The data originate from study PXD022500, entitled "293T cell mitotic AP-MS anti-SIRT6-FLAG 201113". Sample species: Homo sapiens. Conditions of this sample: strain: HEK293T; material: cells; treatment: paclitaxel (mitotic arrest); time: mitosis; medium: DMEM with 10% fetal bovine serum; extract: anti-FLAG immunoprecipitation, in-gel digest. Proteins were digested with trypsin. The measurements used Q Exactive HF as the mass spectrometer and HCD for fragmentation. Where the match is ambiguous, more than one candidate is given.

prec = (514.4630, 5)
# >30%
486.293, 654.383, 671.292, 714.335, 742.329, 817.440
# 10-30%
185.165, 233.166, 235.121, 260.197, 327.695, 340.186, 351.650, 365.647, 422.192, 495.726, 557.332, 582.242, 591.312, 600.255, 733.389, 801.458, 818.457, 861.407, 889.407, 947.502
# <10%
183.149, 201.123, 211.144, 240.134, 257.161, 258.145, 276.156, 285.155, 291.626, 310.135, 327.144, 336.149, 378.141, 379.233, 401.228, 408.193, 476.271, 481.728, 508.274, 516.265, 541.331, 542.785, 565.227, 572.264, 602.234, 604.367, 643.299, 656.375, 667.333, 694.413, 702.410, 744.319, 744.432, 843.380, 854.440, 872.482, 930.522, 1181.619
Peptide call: [+27.9949]-HPDSHQLFIGNLPHEVDKSELK - 40%; else HPDS[+27.9949]HQLFIGNLPHEVDKSELK - 25%
Labelled peaks (first sequence):
365.65 b6^2+
591.31 y10^2+
422.19 b7^2+
235.12 a2
818.46 y7
260.20 y2
947.50 y8
495.73 b8^2+
733.39 y13^2+
542.79 y9^2+
285.16 int IGN
602.23 b5
1181.62 y10
476.27 y4
843.38 b7
572.26 b10-NH3^2+
604.37 y5
378.14 b3